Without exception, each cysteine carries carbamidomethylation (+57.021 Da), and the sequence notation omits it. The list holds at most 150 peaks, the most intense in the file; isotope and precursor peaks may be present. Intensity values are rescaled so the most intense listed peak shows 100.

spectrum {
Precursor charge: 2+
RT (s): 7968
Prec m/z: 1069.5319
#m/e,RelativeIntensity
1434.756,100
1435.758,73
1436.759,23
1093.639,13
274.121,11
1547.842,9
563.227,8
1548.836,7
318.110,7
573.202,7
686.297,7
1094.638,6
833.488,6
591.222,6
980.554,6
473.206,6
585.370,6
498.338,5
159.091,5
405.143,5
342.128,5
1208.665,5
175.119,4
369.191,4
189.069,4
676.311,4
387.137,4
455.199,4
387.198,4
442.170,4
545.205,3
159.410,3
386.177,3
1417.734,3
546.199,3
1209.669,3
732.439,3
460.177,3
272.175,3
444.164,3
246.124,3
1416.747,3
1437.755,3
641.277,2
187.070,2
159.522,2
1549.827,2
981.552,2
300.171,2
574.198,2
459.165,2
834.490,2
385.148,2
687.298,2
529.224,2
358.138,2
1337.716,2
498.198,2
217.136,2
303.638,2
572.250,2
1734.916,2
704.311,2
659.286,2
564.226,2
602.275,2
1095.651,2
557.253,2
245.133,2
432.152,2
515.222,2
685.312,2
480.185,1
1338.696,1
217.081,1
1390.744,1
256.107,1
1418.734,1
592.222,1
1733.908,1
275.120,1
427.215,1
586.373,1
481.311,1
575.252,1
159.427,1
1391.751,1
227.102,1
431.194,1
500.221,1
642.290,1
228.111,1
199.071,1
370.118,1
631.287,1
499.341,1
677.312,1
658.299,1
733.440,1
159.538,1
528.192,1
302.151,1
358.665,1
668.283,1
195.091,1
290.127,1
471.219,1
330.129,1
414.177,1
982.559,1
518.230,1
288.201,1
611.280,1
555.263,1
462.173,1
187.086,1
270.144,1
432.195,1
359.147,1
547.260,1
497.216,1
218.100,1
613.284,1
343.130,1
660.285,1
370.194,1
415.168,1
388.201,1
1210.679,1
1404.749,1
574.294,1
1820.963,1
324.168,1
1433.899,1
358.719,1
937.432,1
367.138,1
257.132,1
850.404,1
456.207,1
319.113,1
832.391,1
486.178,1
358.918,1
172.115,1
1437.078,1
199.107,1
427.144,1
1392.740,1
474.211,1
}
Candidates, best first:
- MGESWIPEDLFTFSPILR (confidence 0.99)
Modifications: none
Molecular formula: C100H148N22O28S
Monoisotopic mass: 2137.0554 Da
Mass error: -2.9 ppm
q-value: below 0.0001
Labelled peaks:
y1+ 175.119
y2+ 288.201
y4+ 498.338
y5+ 585.370
y6+ 732.439
y7+ 833.488
y8+ 980.554
y9+ 1093.639
y10+ 1208.665
y11+ 1337.716
y12+ 1434.756
y13+ 1547.842
y14+ 1733.908
y15+ 1820.963
b2+ 189.069
b3+ 318.110
b4+ 405.143
b5+ 591.222
b6+ 704.311
y4-NH3+ 481.311
y12-H2O+ 1416.747
y12-NH3+ 1417.734
b6-H2O+ 686.297
a5+ 563.227
a6+ 676.311
int(GE) 187.070
int(ES-H2O) 199.071
int(PE-CO) 199.107
int(ES) 217.081
int(PE) 227.102
int(WI-CO) 272.175
int(WI) 300.171
int(PED) 342.128
imm(W) 159.091
b3+ isotope 319.113
int(PED) isotope 343.130
y4+ isotope 499.341
a5+ isotope 564.226
y5+ isotope 586.373
b5+ isotope 592.222
a6+ isotope 677.312
b6-H2O+ isotope 687.298
y6+ isotope 733.440
y7+ isotope 834.490
y8+ isotope 981.552
y8+ 2nd isotope 982.559
y9+ isotope 1094.638
y9+ 2nd isotope 1095.651
y10+ isotope 1209.669
y10+ 2nd isotope 1210.679
y12-NH3+ isotope 1418.734
y12+ isotope 1435.758
y12+ 2nd isotope 1436.759
y12+ 3rd isotope 1437.755
y13+ isotope 1548.836
y13+ 2nd isotope 1549.827
y14+ isotope 1734.916

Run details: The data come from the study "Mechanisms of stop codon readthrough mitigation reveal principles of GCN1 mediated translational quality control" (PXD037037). Species listed for the study: Caenorhabditis elegans and Homo sapiens. The peptides result from digestion with trypsin. Fragmentation by HCD; spectra measured on Q Exactive HF.